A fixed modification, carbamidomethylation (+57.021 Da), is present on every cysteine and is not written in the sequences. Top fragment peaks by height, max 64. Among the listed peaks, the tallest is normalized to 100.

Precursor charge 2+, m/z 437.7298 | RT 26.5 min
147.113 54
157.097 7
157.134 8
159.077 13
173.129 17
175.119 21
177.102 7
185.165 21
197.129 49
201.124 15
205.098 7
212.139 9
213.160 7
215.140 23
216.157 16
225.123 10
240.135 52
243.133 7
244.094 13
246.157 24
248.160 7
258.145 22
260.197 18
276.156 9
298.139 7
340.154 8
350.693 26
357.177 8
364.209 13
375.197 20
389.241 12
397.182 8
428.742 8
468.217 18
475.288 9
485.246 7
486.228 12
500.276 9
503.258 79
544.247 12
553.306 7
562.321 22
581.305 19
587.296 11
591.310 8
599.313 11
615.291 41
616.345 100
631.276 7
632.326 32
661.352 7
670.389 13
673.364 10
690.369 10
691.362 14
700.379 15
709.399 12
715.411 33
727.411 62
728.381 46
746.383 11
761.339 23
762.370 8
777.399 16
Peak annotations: y1 at 147.113 | y2 at 276.156 | y3 at 389.241 | y5 at 632.326 | b2 at 243.133 | y2-H2O at 258.145 | y4-NH3 at 500.276 | y6-NH3 at 728.381 | y6-H2O++ at 364.209 | b2-H2O at 225.123 | b3-H2O at 340.154 | a2 at 215.140 | int IDQ at 357.177
Suggested sequence: EIDQLEK (confidence 0.40); else ELNELEK (confidence 0.15); else other (confidence 0.45)

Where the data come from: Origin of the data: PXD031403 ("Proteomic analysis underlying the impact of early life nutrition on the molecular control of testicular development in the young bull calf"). The sample under study is from Bos taurus. The sample: material: testes parenchyma. Protease for the digest: trypsin. Peptides were fragmented with HCD and the spectra were recorded on Q Exactive.